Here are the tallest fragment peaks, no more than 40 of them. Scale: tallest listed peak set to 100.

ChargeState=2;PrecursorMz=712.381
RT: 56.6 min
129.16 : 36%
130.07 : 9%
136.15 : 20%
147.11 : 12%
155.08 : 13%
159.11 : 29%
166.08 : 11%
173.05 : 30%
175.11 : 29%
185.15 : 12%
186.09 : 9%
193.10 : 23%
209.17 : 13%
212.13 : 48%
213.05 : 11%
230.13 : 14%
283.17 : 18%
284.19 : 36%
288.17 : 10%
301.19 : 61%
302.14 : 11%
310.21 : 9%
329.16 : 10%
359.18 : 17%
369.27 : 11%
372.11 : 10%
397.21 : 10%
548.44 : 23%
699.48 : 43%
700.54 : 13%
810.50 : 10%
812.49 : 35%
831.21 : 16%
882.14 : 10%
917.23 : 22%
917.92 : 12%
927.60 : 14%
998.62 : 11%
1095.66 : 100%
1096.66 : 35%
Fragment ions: {"175.11": "y1", "288.17": "y2", "359.18": "y3", "699.48": "y6", "812.49": "y7", "927.60": "y8", "998.62": "y9", "1095.66": "y10", "548.44": "y10^2", "173.05": "b2", "230.13": "b3", "329.16": "b4", "155.08": "b2-H2O", "212.13": "b3-H2O", "301.19": "a4", "700.54": "y6 iso1", "1096.66": "y10 iso1"}
Suggested sequence: ATGVPADLPQDALR
Assignment confidence: 99%
Molecular formula: C61H102N18O21 | Explained intensity: 58% | Protein match: Mycothiol-dependent maleylpyruvate isomerase metal-binding domain-containing protein (MSMEI_5527, I7G8I6) | Location: 151-164 | Taxon: Mycolicibacterium smegmatis | Order not fixed by the main ion series: A1-T2, P9-D11

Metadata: Organism(s): Mycolicibacterium smegmatis. Recorded for this sample: material: whole cells; medium: Middlebrook 7H9; time: mid-exponential phase (OD600 0.8); genotype: wild type. Protease for the digest: trypsin. Instrument for these spectra: Orbitrap Fusion. Fragments were measured at unit resolution, so match them within 0.5 m/z.